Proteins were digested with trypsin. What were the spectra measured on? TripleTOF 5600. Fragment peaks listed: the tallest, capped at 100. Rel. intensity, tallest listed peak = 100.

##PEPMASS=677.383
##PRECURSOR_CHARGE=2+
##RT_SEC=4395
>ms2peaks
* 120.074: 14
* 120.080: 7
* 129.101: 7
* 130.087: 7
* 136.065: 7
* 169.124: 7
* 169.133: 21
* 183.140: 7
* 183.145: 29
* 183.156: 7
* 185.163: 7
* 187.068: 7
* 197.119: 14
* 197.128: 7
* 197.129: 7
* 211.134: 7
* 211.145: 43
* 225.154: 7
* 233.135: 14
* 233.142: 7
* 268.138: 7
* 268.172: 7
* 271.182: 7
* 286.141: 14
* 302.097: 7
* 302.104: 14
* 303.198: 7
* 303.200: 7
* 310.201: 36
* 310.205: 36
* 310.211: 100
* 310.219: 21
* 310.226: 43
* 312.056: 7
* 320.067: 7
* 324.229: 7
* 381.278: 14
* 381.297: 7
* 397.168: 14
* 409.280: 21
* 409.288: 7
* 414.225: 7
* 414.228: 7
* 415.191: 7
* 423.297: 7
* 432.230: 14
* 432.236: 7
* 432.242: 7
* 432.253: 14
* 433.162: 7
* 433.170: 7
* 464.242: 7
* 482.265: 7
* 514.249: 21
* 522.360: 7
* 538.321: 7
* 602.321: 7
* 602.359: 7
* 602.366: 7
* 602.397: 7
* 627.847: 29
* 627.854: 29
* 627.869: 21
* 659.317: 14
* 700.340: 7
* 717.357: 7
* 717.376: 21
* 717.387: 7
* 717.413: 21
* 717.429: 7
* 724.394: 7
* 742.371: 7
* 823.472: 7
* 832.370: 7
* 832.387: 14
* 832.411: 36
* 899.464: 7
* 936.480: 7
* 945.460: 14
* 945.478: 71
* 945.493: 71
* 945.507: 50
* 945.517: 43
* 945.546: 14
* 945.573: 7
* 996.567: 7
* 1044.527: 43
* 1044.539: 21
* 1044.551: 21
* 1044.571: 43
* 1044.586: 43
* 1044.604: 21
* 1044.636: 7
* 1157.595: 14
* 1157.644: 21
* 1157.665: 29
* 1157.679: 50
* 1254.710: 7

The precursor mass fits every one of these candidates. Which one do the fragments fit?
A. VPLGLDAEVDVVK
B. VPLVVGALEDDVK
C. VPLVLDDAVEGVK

C, peptide VPLVLDDAVEGVK. Ion types: b and y; matched: 6 for A, 8 for B and 15 for C.

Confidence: 99%
Peak labels:
303.20 y(3)
432.24 y(4)
602.36 y(6)
717.38 y(7)
832.41 y(8)
945.49 y(9)
1044.55 y(10)
1157.64 y(11)
1254.71 y(12)
627.85 y(12)^2+
197.13 b(2)
310.21 b(3)
409.28 b(4)
522.36 b(5)
823.47 b(8)
129.10 y(1)-H2O
130.09 y(1)-NH3
414.23 y(4)-H2O
700.34 y(7)-NH3
464.24 y(9)-H2O^2+
169.13 a(2)
286.14 internal DAV
302.10 internal DDA
423.30 internal PLVL
538.32 internal PLVLD